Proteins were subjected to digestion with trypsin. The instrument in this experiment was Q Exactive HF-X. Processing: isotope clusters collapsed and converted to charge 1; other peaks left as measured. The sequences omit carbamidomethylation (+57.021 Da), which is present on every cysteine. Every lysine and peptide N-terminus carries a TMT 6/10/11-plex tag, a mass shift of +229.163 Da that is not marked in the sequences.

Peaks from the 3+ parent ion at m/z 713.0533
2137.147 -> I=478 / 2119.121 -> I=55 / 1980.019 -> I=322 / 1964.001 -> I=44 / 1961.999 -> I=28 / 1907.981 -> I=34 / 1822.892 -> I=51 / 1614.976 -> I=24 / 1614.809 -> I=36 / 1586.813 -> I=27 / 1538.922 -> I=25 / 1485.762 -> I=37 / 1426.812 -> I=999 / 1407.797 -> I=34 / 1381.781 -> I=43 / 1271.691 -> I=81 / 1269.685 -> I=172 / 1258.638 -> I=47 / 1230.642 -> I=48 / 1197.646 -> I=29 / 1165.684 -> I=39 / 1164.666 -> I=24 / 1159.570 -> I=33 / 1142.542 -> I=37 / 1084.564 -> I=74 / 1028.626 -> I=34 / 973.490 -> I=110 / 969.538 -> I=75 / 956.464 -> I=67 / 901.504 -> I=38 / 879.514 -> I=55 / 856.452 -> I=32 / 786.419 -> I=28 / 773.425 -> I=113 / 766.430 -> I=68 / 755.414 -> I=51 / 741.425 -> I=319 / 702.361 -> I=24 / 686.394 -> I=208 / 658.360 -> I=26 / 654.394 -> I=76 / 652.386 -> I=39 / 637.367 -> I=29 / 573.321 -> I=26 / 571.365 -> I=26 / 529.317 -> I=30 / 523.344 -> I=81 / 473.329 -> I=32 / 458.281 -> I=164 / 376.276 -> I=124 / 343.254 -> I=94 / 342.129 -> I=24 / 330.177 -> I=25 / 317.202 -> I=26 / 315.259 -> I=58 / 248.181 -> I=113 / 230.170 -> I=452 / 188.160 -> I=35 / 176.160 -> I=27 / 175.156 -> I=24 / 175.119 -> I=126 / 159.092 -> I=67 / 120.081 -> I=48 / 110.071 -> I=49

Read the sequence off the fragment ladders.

Precursor neutral mass is 2136.138 Da (m/z 713.0533, charge state 3+).

Take water plus a proton (19.018) as the start and read the y series from the C-terminus:
y1 376.276: +357.258 = K(+229.16)
y2 523.344: +147.068 = F
y3 652.386: +129.042 = E
y4 766.430: +114.044 = N
y5 879.514: +113.084 = L/I
y7 1164.666: +285.152 = a gap (could be E + R, or V + W, in either order)
Subtract the last y ion from the whole peptide (MH+): 972.48 = a gap, left open

The b-ion series, read from the N-terminus, with a start of 1.007 (one proton):
b1 317.202: +316.195 = S with the terminal +229.16
b3 573.321: +256.119 = maybe Q + Q
b4 702.361: +129.040 = E
b6 973.490: +271.129 = a gap (could be D + R, in either order)
b7 1159.570: +186.080 = W
b8 1258.638: +99.068 = V
b10 1485.762: +227.124 = a gap (could be A + R, or L/I + N, or Q + V, in either order)
b11 1614.809: +129.047 = E
Last b -> MH+ - H2O (whole peptide): 504.33 = a gap (could be F + K(+229.16), in either order)

The steps fix S[gap 256.119]E[gap 271.129]WVLNEFK, where a mass stands for residues that they leave open. L = Leu or Ile.

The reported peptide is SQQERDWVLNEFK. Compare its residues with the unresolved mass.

256.119 Da is QQ, whose residues add up to 256.117.
271.129 Da is RD, whose residues add up to 271.128.
Whole peptide: calculated 2136.137 Da, measured 2136.138.

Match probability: 99%
Labelled peaks:
immonium F: 120.08
immonium W: 159.09
intact tag: 230.17
b1+: 317.20
y1+: 376.28
y2+: 523.34
b3+: 573.32
y3+: 652.39
b4+: 702.36
y4+: 766.43
y5+: 879.51
b6-NH3+: 956.46
b6+: 973.49
b7-NH3+: 1142.54
b7+: 1159.57
y7+: 1164.67
a8+: 1230.64
b8+: 1258.64
b10+: 1485.76
a11+: 1586.81
b11+: 1614.81
precursor+: 2137.15